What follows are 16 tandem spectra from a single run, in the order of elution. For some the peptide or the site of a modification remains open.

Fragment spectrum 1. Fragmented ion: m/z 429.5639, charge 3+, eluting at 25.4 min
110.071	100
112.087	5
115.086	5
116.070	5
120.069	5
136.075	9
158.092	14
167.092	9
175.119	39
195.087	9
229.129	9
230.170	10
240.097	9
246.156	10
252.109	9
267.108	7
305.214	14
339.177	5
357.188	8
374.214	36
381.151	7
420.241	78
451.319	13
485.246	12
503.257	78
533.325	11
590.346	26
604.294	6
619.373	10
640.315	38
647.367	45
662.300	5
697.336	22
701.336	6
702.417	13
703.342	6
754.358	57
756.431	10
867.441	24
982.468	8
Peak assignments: 110.07 = immonium H; 503.26 = y4+; 420.24 = b1+; 754.36 = y7+; 647.37 = b4+; 175.12 = y1+; 640.32 = y5+; 374.21 = y3+; 590.35 = b3+; 867.44 = y8+; 697.34 = y6+; 305.21 = intact tag; 158.09 = y1-NH3+; 485.25 = y4-H2O+; 533.33 = b2+; 246.16 = y2+; 619.37 = a4+; 195.09 = int GH; 229.13 = y2-NH3+; 252.11 = int GGH; 167.09 = int GH-CO; 357.19 = y3-NH3+; 267.11 = int HE; 381.15 = int GGHE; 112.09 = immonium R-NH3
Best match: [TMTpro]-DLGGHEQAR
ID confidence: 0.99
Precursor mass error: -0.1 ppm | Matched intensity: 86% | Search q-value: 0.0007 | Measured neutral mass: 1285.670 Da

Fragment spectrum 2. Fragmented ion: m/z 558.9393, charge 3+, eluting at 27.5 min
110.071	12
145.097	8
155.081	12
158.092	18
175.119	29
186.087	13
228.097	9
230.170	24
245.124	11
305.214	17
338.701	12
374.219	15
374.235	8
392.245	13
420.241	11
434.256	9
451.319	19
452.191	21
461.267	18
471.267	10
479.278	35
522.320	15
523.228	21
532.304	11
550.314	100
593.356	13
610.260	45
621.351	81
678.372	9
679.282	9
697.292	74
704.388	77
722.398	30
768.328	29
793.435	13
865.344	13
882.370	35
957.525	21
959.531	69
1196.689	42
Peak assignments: 550.31 = b3+; 621.35 = b4+; 704.39 = b5-H2O+; 697.29 = y7+; 610.26 = y6+; 882.37 = y9+; 479.28 = b2+; 722.40 = b5+; 175.12 = y1+; 768.33 = y8+; 523.23 = y5+; 452.19 = y4+; 461.27 = b2-H2O+; 158.09 = y1-NH3+; 305.21 = intact tag; 522.32 = a3+; 593.36 = a4+; 865.34 = y9-NH3+; 392.25 = b1+; 186.09 = int AN; 793.44 = b6+; 532.30 = b3-H2O+; 245.12 = y2-NH3+; 679.28 = y7-H2O+
Best match: [TMTpro]-SSAATANASSASCSR
ID confidence: 0.99
Precursor mass error: -0.2 ppm | Matched intensity: 72% | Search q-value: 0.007 | Measured neutral mass: 1673.796 Da

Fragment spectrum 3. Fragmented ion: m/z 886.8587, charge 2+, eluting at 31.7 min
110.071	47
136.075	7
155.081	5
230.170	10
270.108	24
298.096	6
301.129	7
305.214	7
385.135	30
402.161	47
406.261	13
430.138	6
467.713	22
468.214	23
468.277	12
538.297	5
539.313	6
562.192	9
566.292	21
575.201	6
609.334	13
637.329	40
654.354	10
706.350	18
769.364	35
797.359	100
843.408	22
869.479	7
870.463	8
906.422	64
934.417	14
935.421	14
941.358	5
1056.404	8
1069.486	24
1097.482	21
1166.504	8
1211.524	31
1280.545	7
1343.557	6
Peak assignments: 797.36 = b4+; 906.42 = a5+; 110.07 = immonium H; 402.16 = y4+; 637.33 = b3+; 769.36 = a4+; 1211.52 = b7+; 385.14 = y4-NH3+; 270.11 = int PGD; 1069.49 = a6+; 566.29 = b2+; 1097.48 = b6+; 935.42 = b5+ iso1; 934.42 = b5+; 609.33 = a3+; 406.26 = b1+; 562.19 = y5+; 136.08 = immonium Y; 301.13 = int HY; 305.21 = intact tag; 298.10 = int C[Carbamidomethyl]H; 430.14 = int C[Carbamidomethyl]PGD; 575.20 = int C[Carbamidomethyl]HYN; 155.08 = int PG; 538.30 = a2+
Best match: [TMTpro]-TC[Carbamidomethyl]AC[Carbamidomethyl]HYNC[Carbamidomethyl]PGDN
ID confidence: 0.99
Precursor mass error: -0.5 ppm | Matched intensity: 78% | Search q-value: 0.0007 | Measured neutral mass: 1771.703 Da

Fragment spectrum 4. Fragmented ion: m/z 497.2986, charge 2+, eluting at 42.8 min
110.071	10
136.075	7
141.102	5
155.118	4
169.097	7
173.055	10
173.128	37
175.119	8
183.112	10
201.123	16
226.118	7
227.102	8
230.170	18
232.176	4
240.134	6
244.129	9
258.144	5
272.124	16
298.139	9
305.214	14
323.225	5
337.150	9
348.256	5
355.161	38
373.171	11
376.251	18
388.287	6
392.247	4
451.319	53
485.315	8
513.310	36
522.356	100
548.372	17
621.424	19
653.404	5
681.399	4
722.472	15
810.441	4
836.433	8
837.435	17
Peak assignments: 522.36 = y2+; 451.32 = y1+; 355.16 = b4-H2O+; 173.13 = int VT-CO; 621.42 = y3+; 201.12 = int VT; 272.12 = b3+; 722.47 = y4+; 305.21 = intact tag; 373.17 = b4+; 183.11 = int VT-H2O; 173.06 = b2+; 244.13 = a3+; 240.13 = int GVT-H2O; 258.14 = int GVT
Best match: DGVTVAK[TMTpro]
ID confidence: 0.98
Precursor mass error: -0.1 ppm | Matched intensity: 61% | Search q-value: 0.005 | Measured neutral mass: 992.583 Da

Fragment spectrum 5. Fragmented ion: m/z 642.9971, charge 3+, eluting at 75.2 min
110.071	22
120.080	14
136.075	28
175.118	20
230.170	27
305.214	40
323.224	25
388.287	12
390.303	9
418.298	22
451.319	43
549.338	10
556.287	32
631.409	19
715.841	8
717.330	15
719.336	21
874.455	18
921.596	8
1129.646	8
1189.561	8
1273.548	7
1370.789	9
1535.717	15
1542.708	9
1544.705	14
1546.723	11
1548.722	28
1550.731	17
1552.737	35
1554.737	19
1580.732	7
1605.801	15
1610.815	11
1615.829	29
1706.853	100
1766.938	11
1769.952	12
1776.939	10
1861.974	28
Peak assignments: 451.32 = y1+; 305.21 = intact tag; 418.30 = b1+; 874.46 = y5+; 549.34 = b2+; 390.30 = a1+
Best match: [TMTpro]-LMIEM[Oxidation]DGTENK[TMTpro] with a sodium ion in place of a proton (+21.982 Da) (unlocalised)
ID confidence: 0.40
Measured neutral mass: 1925.969 Da

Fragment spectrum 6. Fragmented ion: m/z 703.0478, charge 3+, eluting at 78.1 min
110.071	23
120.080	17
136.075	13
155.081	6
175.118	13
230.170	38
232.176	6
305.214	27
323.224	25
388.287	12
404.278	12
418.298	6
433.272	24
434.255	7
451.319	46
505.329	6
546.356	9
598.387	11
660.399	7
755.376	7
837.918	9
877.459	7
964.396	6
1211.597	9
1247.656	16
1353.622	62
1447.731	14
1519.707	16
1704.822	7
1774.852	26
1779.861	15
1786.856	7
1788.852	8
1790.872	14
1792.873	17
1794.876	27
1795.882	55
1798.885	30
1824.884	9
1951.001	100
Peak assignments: 451.32 = y1+; 305.21 = intact tag; 433.27 = b1+; 120.08 = immonium F; 1447.73 = y10+; 598.39 = y2+; 546.36 = b2+; 660.40 = b3+
Best match: [TMTpro]-QINPTLGSQEDFK[TMTpro] + a sodium ion in place of a proton (+21.982 Da) (site open)
ID confidence: 0.40
Measured neutral mass: 2106.122 Da

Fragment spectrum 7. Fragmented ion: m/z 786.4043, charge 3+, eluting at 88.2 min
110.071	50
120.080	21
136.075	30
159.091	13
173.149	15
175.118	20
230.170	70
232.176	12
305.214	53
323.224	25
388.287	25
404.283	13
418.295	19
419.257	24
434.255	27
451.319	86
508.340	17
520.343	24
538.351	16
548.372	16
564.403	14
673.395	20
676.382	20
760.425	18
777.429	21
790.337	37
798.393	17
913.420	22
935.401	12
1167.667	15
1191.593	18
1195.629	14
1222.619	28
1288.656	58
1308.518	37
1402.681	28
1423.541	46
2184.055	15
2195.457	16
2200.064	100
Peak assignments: 451.32 = y1+; 305.21 = intact tag; 136.08 = immonium Y; 419.26 = b1+; 913.42 = b5+; 798.39 = b4+; 564.40 = y2+
Best match: [TMTpro]-NYTDDAIETDDLTIK[TMTpro] + a sodium ion in place of a proton (+21.982 Da) (site open)
ID confidence: 0.40
Measured neutral mass: 2356.191 Da

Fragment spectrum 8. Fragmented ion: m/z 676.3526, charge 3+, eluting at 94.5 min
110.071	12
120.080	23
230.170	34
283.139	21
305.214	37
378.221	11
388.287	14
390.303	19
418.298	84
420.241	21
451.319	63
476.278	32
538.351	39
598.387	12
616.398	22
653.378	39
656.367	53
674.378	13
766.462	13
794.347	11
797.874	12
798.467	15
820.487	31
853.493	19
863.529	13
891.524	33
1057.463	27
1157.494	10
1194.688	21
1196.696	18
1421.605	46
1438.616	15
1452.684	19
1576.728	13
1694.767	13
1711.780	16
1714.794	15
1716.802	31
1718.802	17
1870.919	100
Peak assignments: none
Best match: no peptide assigned
Measured neutral mass: 2026.036 Da

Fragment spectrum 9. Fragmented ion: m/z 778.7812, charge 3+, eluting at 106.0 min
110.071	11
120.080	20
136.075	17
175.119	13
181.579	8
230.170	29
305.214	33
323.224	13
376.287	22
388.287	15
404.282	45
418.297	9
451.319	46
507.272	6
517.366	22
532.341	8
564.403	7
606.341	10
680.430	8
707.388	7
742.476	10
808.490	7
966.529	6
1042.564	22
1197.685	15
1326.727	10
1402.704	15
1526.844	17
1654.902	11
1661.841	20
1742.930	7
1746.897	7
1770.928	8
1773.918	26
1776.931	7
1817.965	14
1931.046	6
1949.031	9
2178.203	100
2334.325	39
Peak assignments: 451.32 = y1+; 404.28 = b1+; 2334.33 = prec+; 305.21 = intact tag; 517.37 = b2+; 376.29 = a1+; 136.08 = immonium Y; 1526.84 = y12+; 1817.97 = y14+; 1654.90 = y13+; 1326.73 = y10+; 680.43 = b3+; 1770.93 = b14+; 808.49 = b4+; 1742.93 = a14+; 564.40 = y2+; 1931.05 = y15+
Best match: [TMTpro]-VIYQSLEGAVQAGQLK[TMTpro] and a sodium ion in place of a proton (+21.982 Da), position not fixed by the fragments
ID confidence: 0.40
Measured neutral mass: 2333.322 Da

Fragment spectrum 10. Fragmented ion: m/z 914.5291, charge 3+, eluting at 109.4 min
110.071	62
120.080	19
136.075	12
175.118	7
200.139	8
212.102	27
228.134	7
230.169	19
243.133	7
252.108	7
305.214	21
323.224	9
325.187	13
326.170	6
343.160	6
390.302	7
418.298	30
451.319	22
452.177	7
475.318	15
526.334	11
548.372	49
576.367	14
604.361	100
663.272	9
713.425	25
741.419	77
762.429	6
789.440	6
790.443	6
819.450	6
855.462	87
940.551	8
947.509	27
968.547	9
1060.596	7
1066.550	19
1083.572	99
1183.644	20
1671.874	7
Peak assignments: 741.42 = y17+++; 548.37 = y2+; 418.30 = b1+; 947.51 = b6+; 451.32 = y1+; 305.21 = intact tag; 1060.60 = b7+; 390.30 = a1+; 762.43 = b4+; 819.45 = b5+
Best match: [TMTpro]-ITNEGQILEQPLDPNLIPK[TMTpro] isolated at M+1
ID confidence: 0.90
Matched intensity: 28% | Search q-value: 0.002 | Measured neutral mass: 2740.565 Da (M+1 peak)

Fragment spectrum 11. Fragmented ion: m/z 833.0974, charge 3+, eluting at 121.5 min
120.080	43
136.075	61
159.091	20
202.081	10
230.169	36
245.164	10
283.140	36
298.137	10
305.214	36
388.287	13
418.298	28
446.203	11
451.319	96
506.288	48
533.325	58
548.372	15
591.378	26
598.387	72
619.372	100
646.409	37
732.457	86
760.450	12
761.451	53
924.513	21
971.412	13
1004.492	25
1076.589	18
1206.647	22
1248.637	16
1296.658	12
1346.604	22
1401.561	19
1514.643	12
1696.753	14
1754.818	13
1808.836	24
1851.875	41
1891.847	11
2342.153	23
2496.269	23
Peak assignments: 451.32 = y1+; 136.08 = immonium Y; 533.33 = b2+; 120.08 = immonium F; 1851.88 = y12+; 646.41 = b3+; 305.21 = intact tag; 418.30 = b1+; 159.09 = immonium W; 1754.82 = y11+
Best match: [TMTpro]-LDLPPYESFDELWDK[TMTpro] with a sodium ion in place of a proton (+21.982 Da) (unlocalised)
ID confidence: 0.40
Measured neutral mass: 2496.270 Da

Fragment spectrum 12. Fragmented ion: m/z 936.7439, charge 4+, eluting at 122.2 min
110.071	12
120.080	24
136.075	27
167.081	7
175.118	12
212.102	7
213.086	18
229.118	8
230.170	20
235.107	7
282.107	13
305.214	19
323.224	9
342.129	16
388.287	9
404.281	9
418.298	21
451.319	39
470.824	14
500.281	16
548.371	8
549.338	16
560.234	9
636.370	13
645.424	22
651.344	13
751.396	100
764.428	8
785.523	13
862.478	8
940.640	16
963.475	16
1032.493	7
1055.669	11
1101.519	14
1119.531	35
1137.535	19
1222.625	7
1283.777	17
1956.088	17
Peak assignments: 751.40 = b4+; 451.32 = y1+; 1119.53 = b8-H2O+; 136.08 = immonium Y; 120.08 = immonium F; 418.30 = b1+; 1137.54 = b8+; 305.21 = intact tag; 213.09 = int DP; 1956.09 = y12+; 1283.78 = y6+; 549.34 = b2+; 940.64 = y3+; 963.48 = b6+; 342.13 = int PED; 470.82 = y3++; 636.37 = b3+; 1055.67 = y4+; 560.23 = int PEDFA; 229.12 = int ID; 1032.49 = b7-H2O+
Best match: [TMTpro]-LMSDPDSSIIDFYPEDFAIDLN[Deamidated]GK[TMTpro]K[TMTpro]
ID confidence: 0.90
Precursor mass error: -0.2 ppm | Matched intensity: 69% | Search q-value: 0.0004 | Measured neutral mass: 3742.946 Da

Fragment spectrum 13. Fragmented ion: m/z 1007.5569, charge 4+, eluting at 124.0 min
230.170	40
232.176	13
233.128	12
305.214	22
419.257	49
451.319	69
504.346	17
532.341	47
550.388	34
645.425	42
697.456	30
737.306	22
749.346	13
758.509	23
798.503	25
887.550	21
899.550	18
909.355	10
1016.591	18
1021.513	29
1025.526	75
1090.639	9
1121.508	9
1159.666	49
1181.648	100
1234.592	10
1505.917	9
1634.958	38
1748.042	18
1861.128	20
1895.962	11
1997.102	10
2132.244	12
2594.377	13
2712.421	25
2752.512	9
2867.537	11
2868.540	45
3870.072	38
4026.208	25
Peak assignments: 451.32 = y1+; 419.26 = b1+; 1159.67 = y7+; 532.34 = b2+; 2868.54 = b21+; 645.43 = b3+; 1634.96 = b9+; 550.39 = y2+; 697.46 = y3+; 798.50 = y4+; 758.51 = b4+; 305.21 = intact tag; 887.55 = b5+; 1861.13 = b11+; 1016.59 = b6+; 1748.04 = b10+; 899.55 = y5+; 504.35 = a2+; 2132.24 = b14+; 1895.96 = y14+; 1505.92 = b8+
Best match: [TMTpro]-NIILEEGK[TMTpro]EILVGDVGQTVDDPYTTFVK[TMTpro] plus a sodium ion in place of a proton (+21.982 Da), site not determined
ID confidence: 0.90
Measured neutral mass: 4026.198 Da

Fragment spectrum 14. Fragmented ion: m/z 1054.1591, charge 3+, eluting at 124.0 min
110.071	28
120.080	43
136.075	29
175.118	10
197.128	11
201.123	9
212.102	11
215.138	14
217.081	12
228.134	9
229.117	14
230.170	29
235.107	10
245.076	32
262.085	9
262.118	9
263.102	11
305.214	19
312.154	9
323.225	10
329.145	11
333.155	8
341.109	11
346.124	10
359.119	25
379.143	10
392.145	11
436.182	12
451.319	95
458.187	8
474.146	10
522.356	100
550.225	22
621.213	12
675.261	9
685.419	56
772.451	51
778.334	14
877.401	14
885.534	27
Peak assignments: 522.36 = y2+; 451.32 = y1+; 685.42 = y3+; 772.45 = y4+; 120.08 = immonium F; 245.08 = int DE; 136.08 = immonium Y; 885.53 = y5+; 359.12 = int DEN; 305.21 = intact tag; 229.12 = int EV; 215.14 = int IT; 621.21 = b5+; 217.08 = int TD; 392.15 = b3+; 341.11 = int DEN-H2O; 329.15 = int NDV; 263.10 = b2+; 197.13 = int IT-H2O; 346.12 = int ETD; 474.15 = int DEND; 235.11 = a2+; 379.14 = int C[Carbamidomethyl]FA; 262.12 = int NF; 262.09 = int TC[Carbamidomethyl]; 201.12 = int LS; 333.16 = int FAN; 458.19 = int ENDV
Best match: FDENDVITC[Carbamidomethyl]FANFETDEVELSYAK[TMTpro]
ID confidence: 0.90
Precursor mass error: -0.0 ppm | Matched intensity: 79% | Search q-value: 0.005 | Measured neutral mass: 3159.455 Da

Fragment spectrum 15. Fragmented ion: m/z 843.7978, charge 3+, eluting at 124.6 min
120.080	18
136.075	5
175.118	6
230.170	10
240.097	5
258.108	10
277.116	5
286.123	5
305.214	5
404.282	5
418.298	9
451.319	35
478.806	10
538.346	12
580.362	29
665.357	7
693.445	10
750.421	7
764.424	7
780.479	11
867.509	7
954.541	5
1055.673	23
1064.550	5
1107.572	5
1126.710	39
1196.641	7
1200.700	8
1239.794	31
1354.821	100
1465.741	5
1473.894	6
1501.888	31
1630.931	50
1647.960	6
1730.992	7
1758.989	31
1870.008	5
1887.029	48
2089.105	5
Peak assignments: 120.08 = immonium F; 538.35 = y4+; 750.42 = y6+; 764.42 = b4+; 665.36 = b3+; 1196.64 = y10+; 175.12 = y1+; 1107.57 = b8+; 305.21 = intact tag
Best match: [TMTpro]-SWSVSQAGLLADFIPDHLLR
ID confidence: 0.90
Precursor mass error: +0.1 ppm | Matched intensity: 12% | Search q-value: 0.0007 | Measured neutral mass: 2528.372 Da

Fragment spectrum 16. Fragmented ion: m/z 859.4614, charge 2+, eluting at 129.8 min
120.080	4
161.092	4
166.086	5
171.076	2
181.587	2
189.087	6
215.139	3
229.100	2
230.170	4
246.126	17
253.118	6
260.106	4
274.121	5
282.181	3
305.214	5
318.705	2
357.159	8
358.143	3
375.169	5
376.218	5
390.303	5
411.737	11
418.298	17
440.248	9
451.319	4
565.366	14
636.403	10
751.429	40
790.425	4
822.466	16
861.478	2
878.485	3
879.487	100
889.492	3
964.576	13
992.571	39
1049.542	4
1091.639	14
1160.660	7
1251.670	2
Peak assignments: 879.49 = b6+; 751.43 = b4+; 992.57 = b7+; 418.30 = b1+; 246.13 = int C[Carbamidomethyl]I-CO; 822.47 = b5+; 1091.64 = b8+; 565.37 = b2+; 964.58 = a7+; 636.40 = b3+; 357.16 = int C[Carbamidomethyl]IT-H2O; 189.09 = int TS; 253.12 = y2+; 375.17 = int C[Carbamidomethyl]IT; 166.09 = y1+; 274.12 = int C[Carbamidomethyl]I; 390.30 = a1+; 305.21 = intact tag; 260.11 = int VC[Carbamidomethyl]; 161.09 = int TS-CO; 120.08 = immonium F; 215.14 = int IT; 171.08 = int TS-H2O; 1251.67 = b9+; 861.48 = b6-H2O+
Best match: [TMTpro]-LFADAGLVC[Carbamidomethyl]ITSF
ID confidence: 0.99
Precursor mass error: +0.1 ppm | Matched intensity: 84% | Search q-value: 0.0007 | Measured neutral mass: 1716.908 Da

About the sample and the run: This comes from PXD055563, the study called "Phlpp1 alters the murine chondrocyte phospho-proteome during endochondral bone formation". Origin (species): Mus musculus. Sample details: material: chondrocytes; extract: total protein (unenriched); fraction: 03. Proteins were cut into peptides with trypsin. Measurements were performed with Orbitrap Fusion Lumos as the instrument.